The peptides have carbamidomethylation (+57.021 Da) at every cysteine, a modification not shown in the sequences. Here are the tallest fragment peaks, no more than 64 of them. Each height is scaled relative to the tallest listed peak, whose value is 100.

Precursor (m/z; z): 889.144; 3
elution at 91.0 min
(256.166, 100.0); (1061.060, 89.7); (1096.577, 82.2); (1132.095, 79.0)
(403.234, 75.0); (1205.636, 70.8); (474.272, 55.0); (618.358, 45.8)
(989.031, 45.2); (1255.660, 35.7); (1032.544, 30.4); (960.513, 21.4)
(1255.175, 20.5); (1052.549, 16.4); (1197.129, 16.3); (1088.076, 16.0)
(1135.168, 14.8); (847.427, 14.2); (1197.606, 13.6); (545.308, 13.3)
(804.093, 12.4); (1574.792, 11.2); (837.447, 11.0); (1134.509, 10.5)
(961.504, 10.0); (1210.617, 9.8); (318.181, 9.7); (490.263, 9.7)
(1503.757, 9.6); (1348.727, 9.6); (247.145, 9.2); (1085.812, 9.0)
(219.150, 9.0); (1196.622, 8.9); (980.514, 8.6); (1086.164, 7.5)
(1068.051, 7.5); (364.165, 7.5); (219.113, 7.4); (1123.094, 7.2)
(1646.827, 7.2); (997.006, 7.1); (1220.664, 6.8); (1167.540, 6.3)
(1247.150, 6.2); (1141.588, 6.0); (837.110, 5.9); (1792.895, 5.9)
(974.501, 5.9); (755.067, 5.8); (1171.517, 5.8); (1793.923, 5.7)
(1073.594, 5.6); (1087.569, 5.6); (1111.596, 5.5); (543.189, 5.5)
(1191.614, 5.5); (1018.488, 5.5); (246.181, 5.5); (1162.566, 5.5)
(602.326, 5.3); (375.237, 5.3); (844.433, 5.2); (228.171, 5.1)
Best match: (+43.01)-IVFAAGSPFLRDQFLLNDSREVK
Confidence: very strong, 99%
Modified residues: carbamylation on the N-terminus | Formula: C121H189N33O35 | Calculated monoisotopic mass: 2664.4024 Da | Source protein: Zinc finger and BTB domain-containing protein 26 (ZBTB26, Q9HCK0) | Organism: Homo sapiens | Neutral mass: 2664.410 Da | Stretches of unproven order: P8-D12, N17-D18, R20-E21, V22-K23
Marked peaks:
y2 +VK 246.181
y5 +SRE 618.358
y7 +ND 847.427
y8 +L 960.513
y9 +L 1073.594
y10 +F 1220.664
y11 +Q 1348.727
y16^2+ 989.031
y17^2+ +S 1032.544
y18^2+ +G 1061.060
y19^2+ +A 1096.577
y20^2+ +A 1132.095
y20^3+ 755.067
y21^2+ +F 1205.636
y21^3+ 804.093
y22^2+ +V 1255.175
y22^3+ 837.110
b2 +(+43.01)-IV 256.166
b3 +F 403.234
b4 +A 474.272
b5 +A 545.308
b6 +G 602.326
b19^2+ 1068.051
b21^2+ +RE 1210.617
y16-17^2+ 980.514
y18-17^2+ 1052.549
y19-18^2+ 1087.569
y20-18^2+ 1123.094
y21-18^2+ 1196.622
a2 228.171
a3 375.237
internal FA 219.113
internal VF-28 219.150
internal VF 247.145
internal VFA 318.181
y22^3+ 13C 837.447
y21-18^2+ 13C 1197.129

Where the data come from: Source organism: Homo sapiens. Recorded for this sample: strain: U2OS; treatment: untreated; time: 0 h; extract: His10-SUMO-2 conjugate purification (denaturing). enzyme=trypsin. Ions fragmented via HCD.